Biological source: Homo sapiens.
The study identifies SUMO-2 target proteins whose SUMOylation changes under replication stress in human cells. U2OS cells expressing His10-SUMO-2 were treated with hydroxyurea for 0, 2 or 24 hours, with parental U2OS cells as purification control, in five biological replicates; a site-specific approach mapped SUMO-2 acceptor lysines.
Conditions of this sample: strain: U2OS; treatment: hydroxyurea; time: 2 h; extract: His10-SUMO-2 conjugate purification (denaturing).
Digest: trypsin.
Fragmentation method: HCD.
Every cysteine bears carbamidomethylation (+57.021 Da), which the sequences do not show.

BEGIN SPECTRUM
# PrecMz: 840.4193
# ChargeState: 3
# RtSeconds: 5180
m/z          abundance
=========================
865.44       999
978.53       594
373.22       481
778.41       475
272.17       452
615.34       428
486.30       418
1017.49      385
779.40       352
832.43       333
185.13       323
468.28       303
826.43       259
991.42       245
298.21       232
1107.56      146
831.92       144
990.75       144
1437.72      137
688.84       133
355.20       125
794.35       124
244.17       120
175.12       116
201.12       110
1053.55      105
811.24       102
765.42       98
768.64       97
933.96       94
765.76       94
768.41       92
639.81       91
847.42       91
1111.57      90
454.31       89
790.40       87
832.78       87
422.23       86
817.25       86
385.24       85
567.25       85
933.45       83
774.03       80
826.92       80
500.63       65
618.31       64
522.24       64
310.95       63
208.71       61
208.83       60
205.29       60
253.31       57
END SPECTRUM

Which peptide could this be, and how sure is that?
ALLSTPN[+0.9840]GAPEGTTTEISYEITPR
Chance of being right: 99%

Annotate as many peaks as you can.
175.12 = y1+ | 272.17 = y2+ | 373.22 = y3+ | 615.34 = y5+ | 778.41 = y6+ | 865.44 = y7+ | 978.53 = y8+ | 1107.56 = y9+ | 847.42 = y15++ | 1017.49 = y19++ | 185.13 = b2+ | 298.21 = b3+ | 385.24 = b4+ | 486.30 = b5+ | 826.43 = b9+ | 468.28 = b5-H2O+ | 201.12 = internal LS

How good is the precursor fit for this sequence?
Theory gives m/z 840.4219; the error is then -3.1 ppm.